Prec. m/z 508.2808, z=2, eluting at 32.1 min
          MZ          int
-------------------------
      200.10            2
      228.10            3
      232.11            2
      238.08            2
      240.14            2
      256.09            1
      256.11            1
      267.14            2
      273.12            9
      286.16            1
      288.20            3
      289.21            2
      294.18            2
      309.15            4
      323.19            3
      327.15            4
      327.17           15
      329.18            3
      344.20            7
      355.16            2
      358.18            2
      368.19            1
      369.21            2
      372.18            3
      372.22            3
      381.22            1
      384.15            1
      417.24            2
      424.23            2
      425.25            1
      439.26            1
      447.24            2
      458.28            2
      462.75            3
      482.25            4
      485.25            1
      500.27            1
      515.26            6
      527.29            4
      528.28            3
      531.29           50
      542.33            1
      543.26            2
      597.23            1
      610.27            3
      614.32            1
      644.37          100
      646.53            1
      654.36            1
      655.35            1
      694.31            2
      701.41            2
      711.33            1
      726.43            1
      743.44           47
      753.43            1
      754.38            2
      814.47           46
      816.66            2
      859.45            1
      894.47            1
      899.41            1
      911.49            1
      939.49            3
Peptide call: SNAVINEIR - very high
Molecular formula: C42H74N14O15; Explained intensity: 70%; Backbone bonds with an ion: 6 of 8; Protein: Nucleotide-binding universal stress protein, UspA family (SAMN05444388_104354, A0A1M5MY90); Organism: Flavobacterium johnsoniae
Identified fragments: 256.09 is b3-NH3; 273.12 is b3; 288.20 is y2; 355.16 is b4-NH3; 372.18 is b4; 372.22 is y6^2+; 417.24 is y3; 531.29 is y4; 644.37 is y5; 711.33 is b7-NH3; 743.44 is y6; 814.47 is y7; 911.49 is y8-NH3

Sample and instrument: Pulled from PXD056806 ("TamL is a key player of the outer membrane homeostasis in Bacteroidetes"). This sample is of Flavobacterium johnsoniae origin. Experimental condition: medium: CYE medium. The digest was prepared with trypsin. Mass spectrometer used: timsTOF Pro.